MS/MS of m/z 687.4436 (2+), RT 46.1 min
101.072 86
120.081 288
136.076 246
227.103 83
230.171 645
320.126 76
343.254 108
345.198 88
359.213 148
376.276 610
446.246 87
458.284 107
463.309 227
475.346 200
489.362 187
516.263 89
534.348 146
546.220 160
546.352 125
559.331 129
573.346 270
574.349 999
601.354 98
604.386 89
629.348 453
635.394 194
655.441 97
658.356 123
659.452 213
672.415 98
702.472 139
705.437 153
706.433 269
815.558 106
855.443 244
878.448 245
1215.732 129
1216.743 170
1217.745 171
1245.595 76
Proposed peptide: (+229.16)-ESILGGVLK(+229.16) (near certain)
Calculated monoisotopic mass: 1372.8695 Da; Cleavages seen: 6 of 8; Order not fixed by the main ion series: G5-V7
Annotated peaks:
101.072 86 unassigned
120.081 288 unassigned
136.076 246 unassigned
227.103 83 unassigned
230.171 645 intact tag
320.126 76 unassigned
343.254 108 unassigned
345.198 88 unassigned
359.213 148 b1
376.276 610 y1
446.246 87 b2
458.284 107 unassigned
463.309 227 unassigned
475.346 200 unassigned
489.362 187 y2
516.263 89 unassigned
534.348 146 unassigned
546.220 160 unassigned
546.352 125 unassigned
559.331 129 b3
573.346 270 unassigned
574.349 999 unassigned
601.354 98 unassigned
604.386 89 unassigned
629.348 453 unassigned
635.394 194 unassigned
655.441 97 unassigned
658.356 123 unassigned
659.452 213 unassigned
672.415 98 b4
702.472 139 y5
705.437 153 unassigned
706.433 269 unassigned
815.558 106 y6
855.443 244 unassigned
878.448 245 unassigned
1215.732 129 unassigned
1216.743 170 unassigned
1217.745 171 unassigned
1245.595 76 unassigned

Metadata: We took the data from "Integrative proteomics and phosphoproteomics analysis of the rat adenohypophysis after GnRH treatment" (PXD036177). The sample is from Rattus norvegicus. Sample conditions: material: adenohypophysis; multiplexed conditions: negative control and GnRH (gonadorelin) treated. Peptides were generated by digestion with trypsin. The peptide ions were fragmented by HCD; the mass spectrometer was Q Exactive HF.